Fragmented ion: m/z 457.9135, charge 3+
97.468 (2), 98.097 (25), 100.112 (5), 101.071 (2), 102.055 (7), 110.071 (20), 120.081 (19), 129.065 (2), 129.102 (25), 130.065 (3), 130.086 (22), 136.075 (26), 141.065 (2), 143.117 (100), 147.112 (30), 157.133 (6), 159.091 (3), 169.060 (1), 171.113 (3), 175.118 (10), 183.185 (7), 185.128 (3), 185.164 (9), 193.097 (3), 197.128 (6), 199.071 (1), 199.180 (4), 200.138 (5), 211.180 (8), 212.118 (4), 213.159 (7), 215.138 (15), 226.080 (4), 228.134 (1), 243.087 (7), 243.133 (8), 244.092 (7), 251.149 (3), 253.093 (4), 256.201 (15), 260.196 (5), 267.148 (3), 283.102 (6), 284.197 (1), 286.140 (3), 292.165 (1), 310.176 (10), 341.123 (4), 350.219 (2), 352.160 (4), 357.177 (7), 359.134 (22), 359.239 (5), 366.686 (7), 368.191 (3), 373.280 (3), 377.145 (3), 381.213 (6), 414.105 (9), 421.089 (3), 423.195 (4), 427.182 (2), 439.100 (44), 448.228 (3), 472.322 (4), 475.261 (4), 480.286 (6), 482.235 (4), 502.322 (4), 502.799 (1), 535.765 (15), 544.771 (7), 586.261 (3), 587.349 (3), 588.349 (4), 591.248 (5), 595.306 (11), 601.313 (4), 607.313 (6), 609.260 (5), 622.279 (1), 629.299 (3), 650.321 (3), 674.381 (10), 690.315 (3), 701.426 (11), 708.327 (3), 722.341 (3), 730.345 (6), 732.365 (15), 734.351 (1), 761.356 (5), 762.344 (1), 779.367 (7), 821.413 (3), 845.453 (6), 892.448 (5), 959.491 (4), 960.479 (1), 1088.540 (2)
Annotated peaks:
  147.11 y(1)
  310.18 y(2)
  381.21 y(3)
  480.29 y(4)
  595.31 y(5)
  732.37 y(6)
  366.69 y(6)++
  845.45 y(7)
  959.49 y(8)
  1088.54 y(9)
  544.77 y(9)++
  601.31 y(10)++
  171.11 b(1)
  284.20 b(2)
  892.45 b(7)
  129.10 y(1)-H2O
  130.09 y(1)-NH3
  292.17 y(2)-H2O
  535.77 y(9)-H2O++
  143.12 a(1)
  256.20 a(2)
  200.14 internal-NL-CO
  215.14 internal-IE-CO
  226.08 internal-EN-H2O
  228.13 internal-NL
  243.13 internal-IE
  244.09 internal-EN
  251.15 internal-LH
  253.09 internal-HD
  286.14 internal-DVA
  352.16 internal-HDV
  357.18 internal-IEN
  423.20 internal-HDVA
  102.06 imm(E)
  110.07 imm(H)
  136.08 imm(Y)
Top hit: (cam)-IIENLHDVAYK (prob. 0.90)
Monoisotopic mass: 1370.7194 Da
Error: -0.5 ppm
Cleavages seen: 10 of 10
Taxon: Mus musculus

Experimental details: Organism of origin: Mus musculus. Sample conditions: genotype: wild type. Protease: trypsin. Data were collected with HCD fragmentation on Q Exactive Plus.